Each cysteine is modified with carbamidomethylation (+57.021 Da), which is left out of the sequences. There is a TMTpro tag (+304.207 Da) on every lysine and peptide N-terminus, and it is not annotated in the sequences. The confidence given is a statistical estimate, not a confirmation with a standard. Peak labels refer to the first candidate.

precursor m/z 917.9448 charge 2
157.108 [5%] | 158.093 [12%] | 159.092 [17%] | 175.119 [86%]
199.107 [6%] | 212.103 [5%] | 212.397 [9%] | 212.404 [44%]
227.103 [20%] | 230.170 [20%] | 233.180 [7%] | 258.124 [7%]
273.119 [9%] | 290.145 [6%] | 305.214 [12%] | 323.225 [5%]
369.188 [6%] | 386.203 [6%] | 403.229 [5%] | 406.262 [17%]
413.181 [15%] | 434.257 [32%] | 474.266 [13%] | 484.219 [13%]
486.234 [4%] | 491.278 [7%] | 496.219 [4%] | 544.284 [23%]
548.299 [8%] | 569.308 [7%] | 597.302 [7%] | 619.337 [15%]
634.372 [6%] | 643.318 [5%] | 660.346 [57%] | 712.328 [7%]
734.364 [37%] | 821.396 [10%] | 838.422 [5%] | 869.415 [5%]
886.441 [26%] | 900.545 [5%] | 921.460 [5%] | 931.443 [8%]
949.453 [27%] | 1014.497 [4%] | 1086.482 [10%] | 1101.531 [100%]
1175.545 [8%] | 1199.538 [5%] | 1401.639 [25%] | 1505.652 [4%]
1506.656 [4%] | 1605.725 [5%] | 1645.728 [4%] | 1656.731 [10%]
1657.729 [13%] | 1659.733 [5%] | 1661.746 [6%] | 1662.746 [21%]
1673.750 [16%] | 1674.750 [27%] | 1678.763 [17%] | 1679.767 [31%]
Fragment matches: 175.119 y1 +R; 290.145 y2 +D; 403.229 y3 +L; 474.266 y4 +A; 660.346 y5 +W; 886.441 y7 +PE; 1014.497 y8 +Q; 1101.531 y9 +S; 1401.639 y13; 434.257 b1 +E; 491.278 b2 +G; 548.299 b3 +G; 619.337 b4 +A; 734.364 b5 +D; 821.396 b6 +S; 949.453 b7 +Q; 1175.545 b9 +PE; 157.108 y1-H2O; 158.093 y1-NH3; 273.119 y2-NH3; 386.203 y3-NH3; 643.318 y5-NH3; 869.415 y7-NH3; 1199.538 y10-NH3; 931.443 b7-H2O; 406.262 a1; 921.460 a7; 199.107 PE-CO internal; 227.103 PE internal; 258.124 WA internal; 413.181 PEW internal; 484.219 PEWA internal; 486.234 WALD internal; 597.302 PEWAL internal; 712.328 PEWALD internal; 159.092 immonium W; 305.214 cleaved tag
Peptide matches:
1. EGGADSQPEWALDR (high)
Monoisotopic mass: 1833.8818 Da
Error: -3.7 ppm
Bonds covered: 12 of 13
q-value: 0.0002
Source protein: Transmembrane prolyl 4-hydroxylase (P4htm, A6I372)
Protein positions: 481-494
Measured neutral mass: 1833.875 Da
Order not shown by the fragments: P8-E9

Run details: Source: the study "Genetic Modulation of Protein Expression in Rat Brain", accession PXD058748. This sample is of Rattus norvegicus origin. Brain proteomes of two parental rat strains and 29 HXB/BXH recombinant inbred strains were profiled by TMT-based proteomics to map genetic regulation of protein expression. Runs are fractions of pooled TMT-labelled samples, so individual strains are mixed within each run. Protein cleavage by trypsin. Instrument and fragmentation method: Orbitrap Fusion, HCD.